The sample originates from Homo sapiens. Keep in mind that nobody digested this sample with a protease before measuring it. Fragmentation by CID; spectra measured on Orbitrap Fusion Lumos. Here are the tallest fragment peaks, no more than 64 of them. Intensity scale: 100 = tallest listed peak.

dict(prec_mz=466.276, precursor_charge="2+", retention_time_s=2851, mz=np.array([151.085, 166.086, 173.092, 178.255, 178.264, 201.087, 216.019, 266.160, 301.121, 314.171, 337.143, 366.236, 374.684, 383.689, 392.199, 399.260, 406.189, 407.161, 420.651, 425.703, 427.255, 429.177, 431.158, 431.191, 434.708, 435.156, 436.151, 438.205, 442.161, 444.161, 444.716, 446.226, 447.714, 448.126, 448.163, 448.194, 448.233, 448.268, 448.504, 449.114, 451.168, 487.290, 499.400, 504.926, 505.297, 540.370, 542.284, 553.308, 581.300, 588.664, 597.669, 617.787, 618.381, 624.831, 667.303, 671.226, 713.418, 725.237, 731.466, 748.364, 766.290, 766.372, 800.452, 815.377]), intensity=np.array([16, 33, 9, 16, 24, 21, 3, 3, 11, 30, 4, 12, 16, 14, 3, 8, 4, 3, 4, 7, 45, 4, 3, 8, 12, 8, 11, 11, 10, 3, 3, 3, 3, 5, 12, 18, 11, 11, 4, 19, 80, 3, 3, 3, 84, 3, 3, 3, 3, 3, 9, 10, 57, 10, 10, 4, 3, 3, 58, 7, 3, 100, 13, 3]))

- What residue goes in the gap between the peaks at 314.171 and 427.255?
  The residue mass of leucine or isoleucine (L/I) is 113.084, which matches the gap of 113.084.

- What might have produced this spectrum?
  AEILGKTSL
ID confidence: 0.99

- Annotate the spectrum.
  505.297: y5; 618.381: y6; 731.466: y7; 366.236: y7^2; 201.087: b2; 314.171: b3; 427.255: b4; 713.418: b7; 800.452: b8; 487.290: y5-H2O; 173.092: a2; 399.260: a4